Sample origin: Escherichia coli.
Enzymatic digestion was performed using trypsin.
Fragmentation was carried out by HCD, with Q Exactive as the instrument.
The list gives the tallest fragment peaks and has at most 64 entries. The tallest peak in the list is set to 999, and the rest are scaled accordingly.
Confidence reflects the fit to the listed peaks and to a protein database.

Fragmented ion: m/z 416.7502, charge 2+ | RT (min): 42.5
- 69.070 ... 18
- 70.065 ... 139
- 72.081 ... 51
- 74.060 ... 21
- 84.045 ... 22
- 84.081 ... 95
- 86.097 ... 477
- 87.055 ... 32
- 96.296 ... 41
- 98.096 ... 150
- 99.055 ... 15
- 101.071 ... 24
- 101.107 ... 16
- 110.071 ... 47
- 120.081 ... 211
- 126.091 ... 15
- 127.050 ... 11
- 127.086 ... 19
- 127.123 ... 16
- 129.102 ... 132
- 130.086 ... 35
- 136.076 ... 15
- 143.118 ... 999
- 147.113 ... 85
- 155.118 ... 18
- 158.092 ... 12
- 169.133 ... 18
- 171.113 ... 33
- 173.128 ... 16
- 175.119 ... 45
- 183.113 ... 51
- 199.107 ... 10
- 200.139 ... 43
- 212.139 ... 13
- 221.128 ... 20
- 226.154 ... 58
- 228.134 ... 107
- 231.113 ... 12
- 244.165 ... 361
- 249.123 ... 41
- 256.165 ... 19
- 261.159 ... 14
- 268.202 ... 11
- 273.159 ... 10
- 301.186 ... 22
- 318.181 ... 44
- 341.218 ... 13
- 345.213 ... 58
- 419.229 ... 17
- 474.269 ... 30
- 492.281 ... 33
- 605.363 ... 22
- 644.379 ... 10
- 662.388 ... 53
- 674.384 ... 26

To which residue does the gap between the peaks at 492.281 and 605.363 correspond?
The gap amounts to 113.082; the matching residue is leucine or isoleucine (L/I) at residue mass 113.084.

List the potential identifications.
[+57.0215]-LGIFTPK
How sure: highly likely

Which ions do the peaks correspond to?
y1+ at 147.11; y2+ at 244.17; y3+ at 345.21; y4+ at 492.28; y5+ at 605.36; y6+ at 662.39; b1+ at 171.11; b2+ at 228.13; b3+ at 341.22; y1-H2O+ at 129.10; y1-NH3+ at 130.09; y2-H2O+ at 226.15; y4-H2O+ at 474.27; y6-H2O+ at 644.38; a1+ at 143.12; a2+ at 200.14; internal TP at 199.11; internal FT-CO at 221.13; internal FT-H2O at 231.11; internal FT at 249.12; internal IF at 261.16; internal GIF at 318.18; internal GIFT at 419.23; P immonium at 70.07; T immonium at 74.06; K-NH3 immonium at 84.08; L/I immonium at 86.10; K immonium at 101.11; F immonium at 120.08